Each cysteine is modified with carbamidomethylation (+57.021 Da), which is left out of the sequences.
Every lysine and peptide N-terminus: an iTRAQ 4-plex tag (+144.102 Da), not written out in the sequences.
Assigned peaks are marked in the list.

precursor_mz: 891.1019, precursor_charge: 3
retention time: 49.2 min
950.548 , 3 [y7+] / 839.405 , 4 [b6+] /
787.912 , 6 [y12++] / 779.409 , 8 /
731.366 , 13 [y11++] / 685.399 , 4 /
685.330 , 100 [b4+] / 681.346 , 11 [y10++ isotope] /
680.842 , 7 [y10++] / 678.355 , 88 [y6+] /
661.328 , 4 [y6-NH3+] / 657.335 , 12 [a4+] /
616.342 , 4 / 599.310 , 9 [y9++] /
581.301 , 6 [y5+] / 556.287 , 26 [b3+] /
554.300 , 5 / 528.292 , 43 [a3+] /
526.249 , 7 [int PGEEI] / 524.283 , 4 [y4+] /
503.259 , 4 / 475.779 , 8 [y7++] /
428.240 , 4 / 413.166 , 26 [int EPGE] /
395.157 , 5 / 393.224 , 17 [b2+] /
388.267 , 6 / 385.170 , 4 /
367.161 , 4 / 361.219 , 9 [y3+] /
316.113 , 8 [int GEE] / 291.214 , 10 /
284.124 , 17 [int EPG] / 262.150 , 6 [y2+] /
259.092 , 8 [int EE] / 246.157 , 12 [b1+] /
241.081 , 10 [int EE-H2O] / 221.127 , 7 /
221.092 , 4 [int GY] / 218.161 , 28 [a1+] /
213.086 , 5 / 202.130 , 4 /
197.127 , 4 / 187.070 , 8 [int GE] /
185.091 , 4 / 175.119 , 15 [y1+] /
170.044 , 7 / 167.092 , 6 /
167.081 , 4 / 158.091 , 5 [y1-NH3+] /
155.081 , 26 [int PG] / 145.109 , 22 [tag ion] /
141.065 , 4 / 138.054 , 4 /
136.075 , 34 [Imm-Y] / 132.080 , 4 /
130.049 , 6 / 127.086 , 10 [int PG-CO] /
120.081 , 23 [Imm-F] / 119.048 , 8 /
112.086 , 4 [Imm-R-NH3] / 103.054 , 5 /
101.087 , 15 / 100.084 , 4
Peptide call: TFYEPGEEITYSCKPGYVSR (0.99)
Modifications: only the fixed ones | Molecular formula: C115[13C]6H179N27[15N]2O37S | Monoisotopic mass: 2670.2879 Da | Mass error: -1.5 ppm | Share of listed intensity explained: 81% | Protein match: Beta-2-glycoprotein 1 (APOH, P02749) | Residues: 39-58 | Organism: Homo sapiens | Measured neutral mass: 2670.284 Da | Order not fixed by the main ion series: P5-G6, S12-C13

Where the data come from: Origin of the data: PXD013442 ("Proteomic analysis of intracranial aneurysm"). Sample origin: Homo sapiens. Conditions of this sample: material: brain vessel tissue; groups in itraq mix: control and three intracranial aneurysm subgroups (pooled). The protease used was trypsin. Precursors were fragmented using HCD; instrument: LTQ Orbitrap.